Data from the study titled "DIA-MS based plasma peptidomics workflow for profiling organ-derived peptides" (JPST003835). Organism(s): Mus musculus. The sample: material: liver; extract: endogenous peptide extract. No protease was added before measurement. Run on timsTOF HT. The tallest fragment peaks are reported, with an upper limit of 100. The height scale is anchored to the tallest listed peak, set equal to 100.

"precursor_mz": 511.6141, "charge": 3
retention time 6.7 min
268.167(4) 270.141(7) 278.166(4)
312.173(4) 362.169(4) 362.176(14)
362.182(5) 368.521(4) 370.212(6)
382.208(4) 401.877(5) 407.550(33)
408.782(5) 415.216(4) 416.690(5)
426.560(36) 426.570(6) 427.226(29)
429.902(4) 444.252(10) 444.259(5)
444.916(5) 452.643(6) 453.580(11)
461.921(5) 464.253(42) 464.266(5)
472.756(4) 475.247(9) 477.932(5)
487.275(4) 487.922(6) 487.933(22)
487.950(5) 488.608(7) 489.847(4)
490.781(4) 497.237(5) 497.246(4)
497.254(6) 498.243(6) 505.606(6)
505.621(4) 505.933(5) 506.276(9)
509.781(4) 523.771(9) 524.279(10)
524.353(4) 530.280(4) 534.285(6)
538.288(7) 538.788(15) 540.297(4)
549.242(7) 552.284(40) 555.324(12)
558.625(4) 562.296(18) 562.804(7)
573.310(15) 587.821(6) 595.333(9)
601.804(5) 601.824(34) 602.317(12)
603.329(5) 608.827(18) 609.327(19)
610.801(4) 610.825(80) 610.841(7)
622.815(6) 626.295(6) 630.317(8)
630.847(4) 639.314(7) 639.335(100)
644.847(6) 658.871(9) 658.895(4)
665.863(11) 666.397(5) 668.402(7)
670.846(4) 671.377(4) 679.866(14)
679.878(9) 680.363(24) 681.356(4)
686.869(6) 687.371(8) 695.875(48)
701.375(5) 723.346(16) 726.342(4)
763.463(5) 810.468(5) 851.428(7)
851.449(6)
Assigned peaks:
497.246: y6
626.295: y7
723.346: y8
362.176: y8^2
851.428: y9
562.296: y12^2
610.825: y13^2
639.335: y14^2
426.560: y14^3
695.875: y15^2
464.253: y15^3
487.933: y16^3
810.468: b9
679.866: b15^2
601.824: y13-H2O^2
630.317: y14-H2O^2
686.869: y15-H2O^2
687.371: y15-NH3^2
509.781: b11-H2O^2
538.288: b12-H2O^2
538.788: b12-NH3^2
602.317: b14-H2O^2
670.846: b15-H2O^2
505.606: precursor-H2O^3
505.933: precursor-NH3^3
268.167: int. LGP
370.212: int. PGSK
549.242: int. PEGAGH
Best match: AALGPGSKKPEGAGHVG 99%
Modifications: none | Precursor error: +6.4 ppm | Matched intensity: 49% | Cleavages seen: 10 of 16 | Precursor neutral mass: 1531.820 Da